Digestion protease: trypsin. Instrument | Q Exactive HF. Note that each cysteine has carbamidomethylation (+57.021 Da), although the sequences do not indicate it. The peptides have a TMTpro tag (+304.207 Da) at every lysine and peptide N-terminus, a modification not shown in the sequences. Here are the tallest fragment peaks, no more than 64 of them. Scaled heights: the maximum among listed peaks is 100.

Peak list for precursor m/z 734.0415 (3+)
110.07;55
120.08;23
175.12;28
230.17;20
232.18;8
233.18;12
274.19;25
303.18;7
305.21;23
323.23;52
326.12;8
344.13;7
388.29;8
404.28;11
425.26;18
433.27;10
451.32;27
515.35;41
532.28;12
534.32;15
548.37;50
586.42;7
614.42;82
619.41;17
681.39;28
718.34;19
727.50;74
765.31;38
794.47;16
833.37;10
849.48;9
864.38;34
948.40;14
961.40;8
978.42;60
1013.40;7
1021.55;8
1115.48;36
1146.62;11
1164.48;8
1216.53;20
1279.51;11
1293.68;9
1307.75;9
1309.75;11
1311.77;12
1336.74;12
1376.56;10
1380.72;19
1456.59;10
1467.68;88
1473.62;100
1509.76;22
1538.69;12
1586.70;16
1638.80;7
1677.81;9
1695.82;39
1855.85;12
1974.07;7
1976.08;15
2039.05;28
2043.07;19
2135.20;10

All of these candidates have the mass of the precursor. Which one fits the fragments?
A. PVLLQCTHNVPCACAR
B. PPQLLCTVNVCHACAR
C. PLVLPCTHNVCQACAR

C fits best. Ion types: b and y; matched: 6 for A, 1 for B and 13 for C.

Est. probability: 99%
Peaks accounted for:
175.12  y1
765.31  y6
864.38  y7
978.42  y8
1115.48  y9
1216.53  y10
1376.56  y11
1473.62  y12
1586.70  y13
515.35  b2
614.42  b3
727.50  b4
1336.74  b9
961.40  y8-NH3
1456.59  y12-NH3
586.42  a3
110.07  imm H
305.21  cleaved tag